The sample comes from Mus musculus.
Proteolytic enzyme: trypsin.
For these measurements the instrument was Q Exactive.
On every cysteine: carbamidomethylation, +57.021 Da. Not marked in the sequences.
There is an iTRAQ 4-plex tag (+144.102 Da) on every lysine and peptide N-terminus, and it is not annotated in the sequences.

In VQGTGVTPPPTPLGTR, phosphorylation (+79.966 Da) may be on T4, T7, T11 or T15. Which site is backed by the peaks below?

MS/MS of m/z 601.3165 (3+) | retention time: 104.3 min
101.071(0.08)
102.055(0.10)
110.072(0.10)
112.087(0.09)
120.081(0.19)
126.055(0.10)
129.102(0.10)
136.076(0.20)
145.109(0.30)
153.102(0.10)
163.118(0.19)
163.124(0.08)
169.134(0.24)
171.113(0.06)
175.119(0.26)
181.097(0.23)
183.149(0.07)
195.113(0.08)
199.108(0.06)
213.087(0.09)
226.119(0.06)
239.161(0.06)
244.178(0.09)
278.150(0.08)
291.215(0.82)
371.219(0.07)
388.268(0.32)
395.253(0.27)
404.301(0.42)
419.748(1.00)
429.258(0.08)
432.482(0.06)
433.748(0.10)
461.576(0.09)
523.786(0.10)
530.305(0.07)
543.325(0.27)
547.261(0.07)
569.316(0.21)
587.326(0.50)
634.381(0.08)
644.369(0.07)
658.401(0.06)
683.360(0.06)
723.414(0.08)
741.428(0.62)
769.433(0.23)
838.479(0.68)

The modification is placed on T7, which gives VQGTGVT[+79.9663]PPPTPLGTR. The ions b4 at 530.305 and b5 at 587.326 fit T7 and not T4. y6 at 644.369, y7 at 741.428 and y8 at 838.479 can be matched with the modification on T7, but not with it on T11. Evidence: y5 at 543.325, y7 at 741.428 and y8 at 838.479. Fits T7. Does not fit T15.

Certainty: high
Ion assignments: 101.07 -> imm. Q, 112.09 -> imm. R-NH3, 145.11 -> cleaved tag, 171.11 -> internal LG, 175.12 -> y1, 181.10 -> internal PT-H2O, 195.11 -> internal PP, 199.11 -> internal PT, 244.18 -> b1, 371.22 -> y7^2, 429.26 -> b3, 530.31 -> b4, 543.33 -> y5, 569.32 -> b5-H2O, 587.33 -> b5, 644.37 -> y6, 723.41 -> y7-H2O, 741.43 -> y7, 769.43 -> b7-H3PO4, 838.48 -> y8